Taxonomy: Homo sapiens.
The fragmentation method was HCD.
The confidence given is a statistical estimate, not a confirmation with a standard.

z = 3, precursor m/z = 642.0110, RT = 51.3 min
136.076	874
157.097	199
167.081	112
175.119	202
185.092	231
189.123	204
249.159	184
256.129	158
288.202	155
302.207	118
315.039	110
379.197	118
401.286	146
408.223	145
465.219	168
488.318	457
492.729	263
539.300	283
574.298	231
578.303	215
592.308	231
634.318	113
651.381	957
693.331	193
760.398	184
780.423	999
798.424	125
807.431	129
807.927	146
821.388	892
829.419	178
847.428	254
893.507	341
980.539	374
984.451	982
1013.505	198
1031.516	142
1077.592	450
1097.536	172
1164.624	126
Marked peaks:
  136.076 imm Y
  157.097 b2+
  167.081 int PS-H2O
  175.119 y1+
  185.092 int PS
  256.129 int SPA
  288.202 y2+
  379.197 int PPPS
  401.286 y3+
  408.223 b5+
  488.318 y4+
  539.300 y9++
  574.298 b7-H2O+
  592.308 b7+
  651.381 y5+
  760.398 b9+
  780.423 y6+
  798.424 y15-H2O++
  807.431 y15++
  807.927 y15++ isotope
  829.419 b10-H2O+
  847.428 b10+
  893.507 y7+
  980.539 y8+
  1013.505 b12-H2O+
  1031.516 b12+
  1077.592 y9+
  1164.624 y10+
Proposed sequence: VGGPPPSPASPSIQ[+0.9840]YSILR [99%]
PTMs: deamidation on Q14 | Chemical formula: C87H138N22O27 | Matched intensity: 69% | Bonds covered: 14 of 18 | Protein: Reticulon-1 (RTN1, Q16799) | Residues whose order the peaks leave open: V1-G2, G3-P4, P6-S7, P8-A9